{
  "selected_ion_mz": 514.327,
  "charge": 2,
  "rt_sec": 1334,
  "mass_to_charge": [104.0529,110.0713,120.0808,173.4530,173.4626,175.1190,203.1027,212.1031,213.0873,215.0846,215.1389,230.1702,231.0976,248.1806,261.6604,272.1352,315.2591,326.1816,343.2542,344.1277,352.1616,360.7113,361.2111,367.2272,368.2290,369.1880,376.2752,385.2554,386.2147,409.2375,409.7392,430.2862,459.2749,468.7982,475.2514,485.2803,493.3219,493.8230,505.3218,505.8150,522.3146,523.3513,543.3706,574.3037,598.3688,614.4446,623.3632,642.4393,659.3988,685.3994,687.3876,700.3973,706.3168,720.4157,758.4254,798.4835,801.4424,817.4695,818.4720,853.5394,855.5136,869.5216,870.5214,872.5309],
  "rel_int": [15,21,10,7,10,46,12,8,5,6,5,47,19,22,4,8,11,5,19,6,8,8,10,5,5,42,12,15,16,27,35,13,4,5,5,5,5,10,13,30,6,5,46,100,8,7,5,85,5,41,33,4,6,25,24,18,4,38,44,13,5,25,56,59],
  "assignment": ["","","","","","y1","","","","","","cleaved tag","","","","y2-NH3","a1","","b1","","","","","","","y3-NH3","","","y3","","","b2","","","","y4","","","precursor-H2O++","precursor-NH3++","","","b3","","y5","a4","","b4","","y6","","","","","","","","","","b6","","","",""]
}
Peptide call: [TMT6plex]-LSLVPNR (strong)
Modified residues: a TMT 6/10/11-plex tag on the N-terminus
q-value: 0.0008
Source protein: Protein SPATA31F3 (SPATA31F3, A6NFA0)
Location: 38-44
Stretches of unproven order: P5-N6
Apparently also in the isolation window: [TMT6plex]-AASDIAMTELPPTHPIR [z=4] - y3 385.2554, b3 459.2749, y4 522.3146, b4 574.3037, y5 623.3632, b5 687.3876, y6 720.4157, b6 758.4254, y7 817.4695

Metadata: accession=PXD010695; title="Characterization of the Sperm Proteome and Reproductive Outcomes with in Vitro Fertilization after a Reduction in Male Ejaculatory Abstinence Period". Species of origin: Homo sapiens. Sample conditions: material: sperm from semen; clinical group: normal. Proteins were digested with trypsin. Setup: Orbitrap Fusion, HCD.